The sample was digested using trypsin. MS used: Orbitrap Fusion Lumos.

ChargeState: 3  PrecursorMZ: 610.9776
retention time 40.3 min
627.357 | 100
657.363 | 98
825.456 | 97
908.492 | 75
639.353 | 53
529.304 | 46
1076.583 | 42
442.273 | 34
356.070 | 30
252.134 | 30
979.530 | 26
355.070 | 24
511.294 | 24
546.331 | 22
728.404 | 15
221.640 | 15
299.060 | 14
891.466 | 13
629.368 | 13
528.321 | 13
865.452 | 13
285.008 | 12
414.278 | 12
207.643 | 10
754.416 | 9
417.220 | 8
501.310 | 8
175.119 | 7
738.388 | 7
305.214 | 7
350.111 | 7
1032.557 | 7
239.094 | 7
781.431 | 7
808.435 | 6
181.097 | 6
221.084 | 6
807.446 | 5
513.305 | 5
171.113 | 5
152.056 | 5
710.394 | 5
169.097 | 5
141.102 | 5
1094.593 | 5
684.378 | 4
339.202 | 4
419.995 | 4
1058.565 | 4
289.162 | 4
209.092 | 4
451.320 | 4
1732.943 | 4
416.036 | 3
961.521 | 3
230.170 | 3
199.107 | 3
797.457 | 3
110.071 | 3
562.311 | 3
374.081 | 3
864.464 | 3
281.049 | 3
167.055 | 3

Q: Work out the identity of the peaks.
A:
175.119  y1+
289.162  y2+
417.220  y3+
627.357  y5+
728.404  y6+
442.273  b1+
221.640  b1++
529.304  b2+
657.363  b3+
754.416  b4+
825.456  b5+
710.394  y6-H2O+
979.530  y9-H3PO4+
1076.583  y10-H3PO4+
511.294  b2-H2O+
639.353  b3-H2O+
807.446  b5-H2O+
908.492  b6-H3PO4+
414.278  a1+
501.310  a2+
629.368  a3+
797.457  a5+
141.102  PA-CO internal
169.097  PA internal
171.113  PT-CO internal
181.097  PT-H2O internal
199.107  PT internal
339.202  PLQ internal
350.111  PAT[Phospho] internal
110.071  imm. H
305.214  cleaved tag

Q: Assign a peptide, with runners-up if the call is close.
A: {"[TMTpro]-HSQPAT[Phospho]PTPLQNR": 0.99}

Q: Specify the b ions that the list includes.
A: b1, b2, b3, b4 and b5.